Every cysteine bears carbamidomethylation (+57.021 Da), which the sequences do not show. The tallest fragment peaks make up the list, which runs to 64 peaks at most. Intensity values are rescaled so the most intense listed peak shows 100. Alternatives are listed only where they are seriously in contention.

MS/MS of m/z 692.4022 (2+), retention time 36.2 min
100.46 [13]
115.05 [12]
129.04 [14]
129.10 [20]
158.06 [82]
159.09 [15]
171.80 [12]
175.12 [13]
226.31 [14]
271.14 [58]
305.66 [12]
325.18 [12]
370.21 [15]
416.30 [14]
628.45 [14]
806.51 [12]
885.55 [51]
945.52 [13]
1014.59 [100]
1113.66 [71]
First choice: [+43.0058]-NIVEEQLVLKR
Assignment confidence: 0.90
PTMs: carbamylation on the N-terminus | Precursor mass error: +1.2 ppm | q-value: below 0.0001 | Residues the ladder does not order: E5-Q6, L7-V8, L9-K10
Ion assignments:
y1 175.12
y3 416.30
y5 628.45
y7 885.55
y8 1014.59
y9 1113.66
b1 158.06
b2 271.14
b3 370.21

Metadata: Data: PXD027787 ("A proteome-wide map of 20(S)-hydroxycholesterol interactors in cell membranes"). Source organism: Mus musculus. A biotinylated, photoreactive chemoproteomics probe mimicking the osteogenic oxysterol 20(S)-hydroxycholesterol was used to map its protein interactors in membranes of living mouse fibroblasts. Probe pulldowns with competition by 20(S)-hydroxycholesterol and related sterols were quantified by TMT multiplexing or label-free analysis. Biotinylated probe pulldowns from NIH3T3 cell lysates; on-bead reduction, alkylation and trypsin digestion; C18 stage-tip desalting; TMT6/TMT10 labelling or label-free; Orbitrap Eclipse with real-time search and Q Exactive HF. Conditions of this sample: strain: NIH3T3; material: cell lysate; extract: biotinylated 20(S)-hydroxycholesterol probe pulldown. Proteins were digested with trypsin. Fragmentation = HCD.